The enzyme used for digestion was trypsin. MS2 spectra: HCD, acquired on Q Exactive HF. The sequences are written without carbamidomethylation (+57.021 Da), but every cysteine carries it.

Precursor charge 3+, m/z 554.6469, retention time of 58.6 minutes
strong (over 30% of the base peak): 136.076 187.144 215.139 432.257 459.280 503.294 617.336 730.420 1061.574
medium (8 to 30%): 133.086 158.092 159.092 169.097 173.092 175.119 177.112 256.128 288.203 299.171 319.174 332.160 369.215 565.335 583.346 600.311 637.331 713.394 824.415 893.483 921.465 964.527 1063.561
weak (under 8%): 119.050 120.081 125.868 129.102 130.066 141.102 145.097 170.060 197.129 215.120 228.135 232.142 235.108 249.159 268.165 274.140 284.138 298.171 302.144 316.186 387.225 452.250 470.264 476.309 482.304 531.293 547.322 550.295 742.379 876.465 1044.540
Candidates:
- TLTATLPAYLNALSGR [secure, 99%]
Modified residues: none | Formula: C74H124N20O23 | Mass error: +2.4 ppm | Bonds covered: 13 of 15 | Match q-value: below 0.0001 | Observed mass: 1660.919 Da
Ions assigned: 136.076 is imm Y; 141.102 is int PA-CO; 145.097 is int TA-CO; 158.092 is y1-NH3; 169.097 is int PA; 173.092 is int TA; 175.119 is y1; 187.144 is a2; 197.129 is b2-H2O; 215.139 is b2; 228.135 is int LN; 232.142 is y2; 235.108 is int AY; 256.128 is int TAT-H2O; 274.140 is int TAT; 298.171 is b3-H2O; 299.171 is int LNA; 302.144 is y3-NH3; 316.186 is b3; 319.174 is y3; 332.160 is int PAY; 369.215 is b4-H2O; 387.225 is b4; 432.257 is y4; 470.264 is b5-H2O; 503.294 is y5; 531.293 is y10++; 583.346 is b6-H2O; 600.311 is y6-NH3; 617.336 is y6; 713.394 is y7-NH3; 730.420 is y7; 876.465 is y8-NH3; 893.483 is y8; 964.527 is y9; 1044.540 is y10-NH3; 1061.574 is y10